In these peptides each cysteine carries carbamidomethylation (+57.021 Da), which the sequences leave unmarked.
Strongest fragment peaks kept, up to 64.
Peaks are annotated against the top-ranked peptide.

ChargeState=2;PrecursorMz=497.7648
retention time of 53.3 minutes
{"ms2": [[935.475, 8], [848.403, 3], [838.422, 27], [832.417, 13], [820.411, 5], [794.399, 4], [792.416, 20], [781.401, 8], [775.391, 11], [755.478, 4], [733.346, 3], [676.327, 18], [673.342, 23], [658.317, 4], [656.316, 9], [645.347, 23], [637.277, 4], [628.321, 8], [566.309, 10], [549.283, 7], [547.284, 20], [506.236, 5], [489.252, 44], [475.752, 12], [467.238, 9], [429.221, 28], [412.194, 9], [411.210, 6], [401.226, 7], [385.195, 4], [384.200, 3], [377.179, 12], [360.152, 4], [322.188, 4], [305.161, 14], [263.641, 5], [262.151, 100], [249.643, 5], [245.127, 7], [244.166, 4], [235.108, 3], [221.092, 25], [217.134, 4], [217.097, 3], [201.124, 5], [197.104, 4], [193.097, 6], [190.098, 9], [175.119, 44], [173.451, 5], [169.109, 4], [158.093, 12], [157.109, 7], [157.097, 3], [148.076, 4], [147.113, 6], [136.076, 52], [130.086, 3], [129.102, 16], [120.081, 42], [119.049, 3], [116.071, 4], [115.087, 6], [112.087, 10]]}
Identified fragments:
mz,ion
112.09,imm. R-17
120.08,imm. F
157.11,y1-18
158.09,y1-17
175.12,y1
197.10,b2-17
263.64,b6^2
305.16,y2-17
322.19,y2
401.23,a5
411.21,b5-18
412.19,b5-17
429.22,b5
489.25,p-17^2
549.28,y4-17
566.31,y4
645.35,a7
656.32,b7-17
673.34,b7
781.40,y7
792.42,a8
820.41,b8
838.42,y8
Shortlist: {"RGGGTPFFR": "99%"}
Modifications: none; Precursor mass error: +0.6 ppm; Intensity explained: 46%; Source protein: Glutaconyl-CoA decarboxylase subunit alpha (gcdA, D5RC23); Residues: 163-171; Order taken from the database: G3-T5

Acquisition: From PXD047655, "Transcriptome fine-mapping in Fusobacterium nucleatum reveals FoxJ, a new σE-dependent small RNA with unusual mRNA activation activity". The origin of the sample is Fusobacterium nucleatum subsp. nucleatum ATCC 23726. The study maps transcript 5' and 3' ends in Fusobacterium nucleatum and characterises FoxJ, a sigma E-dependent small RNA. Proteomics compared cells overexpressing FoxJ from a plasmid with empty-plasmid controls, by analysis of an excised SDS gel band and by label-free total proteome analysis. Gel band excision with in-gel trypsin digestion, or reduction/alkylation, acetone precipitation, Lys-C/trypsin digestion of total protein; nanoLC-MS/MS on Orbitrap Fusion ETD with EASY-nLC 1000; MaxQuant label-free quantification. Sample details: strain: ATCC 23726; material: cells; genome: NZ_CP028109.1. Digestion of the proteins employed trypsin. Acquisition details: instrument Orbitrap Fusion, fragmentation HCD.